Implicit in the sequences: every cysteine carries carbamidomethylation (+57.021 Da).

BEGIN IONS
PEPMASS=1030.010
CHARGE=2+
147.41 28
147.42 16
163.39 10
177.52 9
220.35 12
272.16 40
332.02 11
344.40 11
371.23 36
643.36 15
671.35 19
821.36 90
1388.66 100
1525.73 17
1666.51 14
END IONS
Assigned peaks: y7 (821.36), y12 (1388.66), y13 +H (1525.73), b3 +SAI (272.16), b4 +V (371.23), b6 +YH (671.35), a6 (643.36)
Interpretation: SAIVYHPDNLKPEGDFEK
Match confidence: 0.90
Molecular formula: C93H139N23O30; Theoretical neutral mass: 2058.0058 Da; Explained intensity: 74%; Backbone bonds with an ion: 5 of 17; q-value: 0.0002; Source protein: Titin isoform X1 (LOC113495447, A0A7E5VNR1); Neutral mass: 2058.005 Da

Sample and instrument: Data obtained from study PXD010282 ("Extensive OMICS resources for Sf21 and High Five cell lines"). The study covers Spodoptera frugiperda and Trichoplusia ni. Protein cleavage by trypsin. Multiply charged fragments may be listed at their singly charged m/z, since the data were charge-deconvoluted.